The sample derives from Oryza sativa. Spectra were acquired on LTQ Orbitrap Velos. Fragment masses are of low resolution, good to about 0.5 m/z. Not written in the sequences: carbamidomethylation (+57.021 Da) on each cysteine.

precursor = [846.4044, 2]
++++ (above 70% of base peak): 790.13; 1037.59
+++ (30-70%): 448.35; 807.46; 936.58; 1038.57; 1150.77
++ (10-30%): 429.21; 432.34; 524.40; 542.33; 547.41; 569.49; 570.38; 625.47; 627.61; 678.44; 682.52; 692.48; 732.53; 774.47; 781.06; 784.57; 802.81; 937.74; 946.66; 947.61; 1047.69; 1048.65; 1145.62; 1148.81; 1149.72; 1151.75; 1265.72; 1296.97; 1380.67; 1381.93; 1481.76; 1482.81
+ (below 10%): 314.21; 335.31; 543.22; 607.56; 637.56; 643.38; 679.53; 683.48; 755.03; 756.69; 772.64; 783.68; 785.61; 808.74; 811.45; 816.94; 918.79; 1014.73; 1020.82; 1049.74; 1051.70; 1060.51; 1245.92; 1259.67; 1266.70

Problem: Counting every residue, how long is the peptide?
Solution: Residue count: 14.

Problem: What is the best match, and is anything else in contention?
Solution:
* LPTDDLTEEMVLCR: 99%

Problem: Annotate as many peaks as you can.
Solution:
1037.59	y(8)
790.13	y(13)++
936.58	y(7)
1150.77	y(9)
1038.57	y(8) isotope
807.46	y(6)
448.35	y(3)
547.41	y(4)
678.44	y(5)
1481.76	y(12)
542.33	b(5)
1151.75	y(9) isotope
937.74	y(7) isotope
1482.81	y(12) isotope
1265.72	y(10)
1380.67	y(11)
524.40	b(5)-H2O
781.06	y(13)-H2O++
1145.62	b(10)
732.53	y(12)-H2O++
679.53	y(5) isotope
335.31	y(2)
1266.70	y(10) isotope
543.22	b(5) isotope
637.56	b(6)-H2O

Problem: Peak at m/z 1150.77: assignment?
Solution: Peak at m/z 1150.77, assigned y(9): the last 9 residues (LTEEMVLCR), charge 1+.